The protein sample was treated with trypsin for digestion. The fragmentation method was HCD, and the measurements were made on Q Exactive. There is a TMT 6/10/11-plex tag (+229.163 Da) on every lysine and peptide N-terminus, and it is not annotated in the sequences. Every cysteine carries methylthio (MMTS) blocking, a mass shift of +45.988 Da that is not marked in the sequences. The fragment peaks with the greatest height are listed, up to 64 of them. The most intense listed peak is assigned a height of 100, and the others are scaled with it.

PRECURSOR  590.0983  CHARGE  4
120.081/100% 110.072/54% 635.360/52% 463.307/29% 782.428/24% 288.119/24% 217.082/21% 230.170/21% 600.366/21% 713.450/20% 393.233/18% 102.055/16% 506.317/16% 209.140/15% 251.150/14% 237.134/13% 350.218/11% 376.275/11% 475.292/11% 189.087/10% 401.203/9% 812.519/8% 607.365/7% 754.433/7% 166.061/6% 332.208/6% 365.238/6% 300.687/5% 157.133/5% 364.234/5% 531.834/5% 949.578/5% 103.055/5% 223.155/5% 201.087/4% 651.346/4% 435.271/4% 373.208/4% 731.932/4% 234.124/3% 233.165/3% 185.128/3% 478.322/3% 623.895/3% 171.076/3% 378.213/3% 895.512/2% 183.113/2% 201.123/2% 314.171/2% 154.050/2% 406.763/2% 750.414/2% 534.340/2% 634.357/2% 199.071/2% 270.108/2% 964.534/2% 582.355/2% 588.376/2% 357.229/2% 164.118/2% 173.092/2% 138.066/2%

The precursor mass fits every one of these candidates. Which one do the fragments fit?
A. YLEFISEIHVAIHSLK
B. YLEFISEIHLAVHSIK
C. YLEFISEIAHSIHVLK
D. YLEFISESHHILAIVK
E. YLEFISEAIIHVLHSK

Option E. The b and y ions that match come to 10 for A, 12 for B, 10 for C, 8 for D and 19 for E.

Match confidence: high, 99%
Fragment matches: 376.28 y1 +K | 463.31 y2 +S | 600.37 y3 +H | 300.69 y3(2+) | 713.45 y4 +L | 357.23 y4(2+) | 812.52 y5 +V | 406.76 y5(2+) | 949.58 y6 +H | 475.29 y6(2+) | 531.83 y7(2+) +I | 588.38 y8(2+) +I | 623.90 y9(2+) +A | 731.93 y11(2+) +SE | 393.23 b1 +Y | 506.32 b2 +L | 635.36 b3 +E | 782.43 b4 +F | 895.51 b5 +I | 223.16 y2-H2O(2+) | 582.36 y3-H2O | 964.53 b6-H2O | 365.24 a1 | 478.32 a2 | 607.37 a3 | 754.43 a4 | 157.13 AI-CO internal | 173.09 EA-CO internal | 183.11 IS-H2O internal | 185.13 AI internal | 189.09 SE-CO internal | 199.07 SE-H2O internal | 201.09 EA internal | 201.12 IS internal | 209.14 HV-CO internal | 217.08 SE internal | 237.13 HV internal | 251.15 IH internal | 270.11 SEA-H2O internal | 288.12 SEA internal | 314.17 EAI internal | 350.22 IHV internal | 364.23 IIH internal | 401.20 ISEA internal | 435.27 AIIH internal | 102.06 Imm-E | 110.07 Imm-H | 120.08 Imm-F | 230.17 tag ion